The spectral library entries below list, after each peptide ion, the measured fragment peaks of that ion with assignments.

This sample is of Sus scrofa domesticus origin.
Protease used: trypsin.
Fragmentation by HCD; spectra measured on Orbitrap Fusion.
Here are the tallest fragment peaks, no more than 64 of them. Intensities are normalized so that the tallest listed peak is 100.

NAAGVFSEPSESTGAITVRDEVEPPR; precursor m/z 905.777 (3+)
[
120.0808;18.3 immonium F
141.0658;9.3
157.0970;5.5 internal GV
158.0923;30.2 a2
169.0606;8.4 b2-NH3
173.4878;8.4
173.4974;13.1
175.1188;24.9 y1
185.0919;6.1 internal PS
186.0871;44.2 b2
198.0871;8.4
200.1026;5.0 internal AAG
212.1391;7.2
217.0969;5.6
228.1340;6.8 internal AGV
230.1699;21.2
240.0979;11.0 b3-NH3
240.1344;8.8
248.1808;7.0
255.1451;9.6 y2-NH3
257.1243;23.5 b3
271.1765;6.5
297.1195;13.1 b4-NH3
311.1714;9.0
314.1456;46.5 b4
351.2140;7.2 y3-H2O
352.1978;24.3 y3-NH3
368.1928;12.6
369.2244;100.0 y3
376.2757;9.0
385.2194;11.5 a5
396.1872;6.6 b5-NH3
401.2190;5.5
413.2143;13.1 b5
436.2299;11.4
597.3355;8.3 y5
614.8700;7.8
616.3507;5.3
719.8848;5.1 y13^2+
720.3871;5.2 y13^2+ iso1
726.3767;19.8 y6
750.4278;5.9
750.9297;8.2
801.4273;7.7
813.9246;16.4 y15^2+
841.4044;5.2 y7
841.4928;5.4
872.4686;5.5
873.4778;7.6
921.9662;6.8 y17^2+
929.4863;9.7
961.4833;5.9 y18-H2O^2+
961.9820;8.9 y18-NH3^2+
970.4875;92.9 y18^2+
1035.0079;10.7 y19^2+
1078.5234;24.4 y20^2+
1079.0256;41.0 y20^2+ iso1
1143.5496;6.3 y21-NH3^2+
1152.0581;35.3 y21^2+
1180.5929;6.4 y10-NH3
1202.0913;7.5
1215.6133;6.4
1230.1041;8.1 y23^2+
1266.1215;5.8
]
Match probability: 0.99

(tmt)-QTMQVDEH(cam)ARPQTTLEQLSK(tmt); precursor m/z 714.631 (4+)
[
101.0708;8.5 immonium Q
102.0549;5.4 immonium E
110.0712;4.9 immonium H
167.0925;17.5
173.4906;15.6
175.1186;4.8
197.1282;4.5
230.1699;34.2 cleaved tag
240.0975;5.2
248.1805;17.5
343.7233;6.8 y4-H2O^2+
358.2283;9.6 b1
376.2754;37.0 y1
459.2760;13.6 b2
462.3050;4.2
463.3074;100.0 y2
560.6199;5.8
569.9530;6.7 b12^3+
576.3914;47.7 y3
590.3162;15.5 b3
594.3036;4.9
595.3700;7.2
597.6320;4.7
603.6340;7.9 b13^3+
616.6410;5.5
622.6447;5.3
625.3101;4.4
627.9863;7.3
628.3135;10.1
631.3128;12.5
637.3173;16.2 b14^3+
675.0101;4.2 b15^3+
681.8657;6.0
687.4236;14.8 y4-NH3
694.0361;4.6
704.4495;19.3 y4
718.0256;10.5 b16^3+
718.3696;25.5 b4
718.6934;6.9
723.7018;4.3
733.3555;5.4 b10-NH3^2+
741.8690;9.3 b10^2+
760.7119;4.7 b17^3+
798.4522;4.8
800.9628;4.4 y12^2+
801.4638;5.9 y12^2+ iso1
815.4792;5.2 y5-H2O
817.4444;6.0 b5
833.4916;14.8 y5
854.4248;6.2 b12^2+
890.9507;4.6
904.9471;7.2 b13^2+
932.4688;30.0 b6
941.4733;8.9
946.4637;9.0 b14-H2O^2+
946.9661;13.5 b14-NH3^2+
955.4719;16.0 b14^2+
998.0148;9.6
1012.0145;8.4 b15^2+
1012.5154;12.1 b15^2+ iso1
1061.5109;12.5 b7
1062.5276;10.3
1076.5337;21.5 b16^2+
1141.0626;5.9
]
Match probability: 0.90

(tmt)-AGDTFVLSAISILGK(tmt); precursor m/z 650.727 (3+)
[
120.0804;20.2 immonium F
136.0755;3.3
159.0760;4.3 internal SA
159.0913;7.7
173.1281;6.7 internal LS-CO
173.4881;20.1
173.4978;21.8
175.1185;2.8
183.1124;11.7 internal LS-H2O
201.1228;8.3 internal LS
230.1696;24.3 cleaved tag
248.1802;11.6
254.1495;8.8
282.1802;9.6
301.1374;3.4
341.1815;5.3
343.2541;3.1
347.1913;2.6
352.1839;6.1
361.1890;5.8
376.2751;37.2 y1
410.7231;22.6
430.2866;2.5
432.2929;3.3
433.2965;100.0 y2
433.3310;3.4
458.2809;2.6
463.3068;3.5
467.2650;5.9
467.7657;7.4
473.2554;12.1 b3
489.3592;4.6
500.7715;4.6
501.7759;22.8
510.7807;5.8
525.3856;26.0
526.3889;78.9
537.2922;2.5
546.3804;58.5 y3
556.2957;2.9 b4-H2O
574.3024;18.2 b4
587.3235;3.0
598.8298;3.5
648.3686;3.4
659.4637;14.1 y4
687.3860;8.9
693.3752;5.6 a5
697.8984;5.7
703.3615;4.7 b5-H2O
721.3702;94.2 b5
746.4957;24.1 y5
775.4457;2.6
788.4849;3.7
789.3981;6.1
792.4421;5.5 a6
800.4700;4.5
820.4384;68.4 b6
859.5745;3.5 y6
933.5212;17.6 b7
1002.5420;12.0 b8-H2O
1020.5518;9.4 b8
1073.5803;7.6 b9-H2O
1091.5898;6.3 b9
1273.6968;6.5 b11-H2O
]
Match probability: 0.99

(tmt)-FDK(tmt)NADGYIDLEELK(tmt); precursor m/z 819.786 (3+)
[
110.0711;19.2
120.0806;16.7 immonium F
136.0755;21.6 immonium Y
173.1283;7.9
173.4944;83.7
175.1186;21.6
201.1231;8.1
230.1699;100.0 cleaved tag
248.1805;32.6
345.1963;12.2
376.2755;81.8 y1
458.2823;9.7
473.3277;11.3
479.2469;11.2
482.2889;7.3 b4^2+
489.3593;30.1 y2
492.2656;12.4 b2
503.8082;11.4
517.8021;7.6 b5^2+
520.3281;7.9
544.3644;17.1
574.8180;7.6
575.3187;84.4 b6^2+
603.8297;20.8 b7^2+
618.4014;22.4 y3
621.3440;15.5
628.3409;29.8
649.3732;6.9
671.3640;26.3
685.3604;19.3 b8^2+
685.8627;22.6 b8^2+ iso1
692.3836;11.1
733.4800;25.0
735.9370;7.1
741.9006;7.9 b9^2+
747.4442;21.2 y4
757.4418;7.6
778.4088;7.2
780.4061;20.3
780.6561;16.5
783.3666;7.4
791.4036;17.2
799.4156;43.4 b10^2+
806.4268;8.9
814.1097;9.0 precursor-NH3^3+
835.9948;9.6
856.4589;8.1
860.5294;24.4 y5
870.5247;7.9
893.0053;7.0
903.4403;29.2
907.4683;8.5
920.4792;10.8 b12^2+
921.4650;7.2
974.5167;7.7
975.5460;21.8 y6
993.5079;8.4
994.5078;10.2
1002.5073;11.5
1119.6163;6.8
1150.6211;9.2
1151.1152;20.6
1308.7223;10.7 y9
1309.7256;11.8 y9 iso1
]
Match probability: 0.99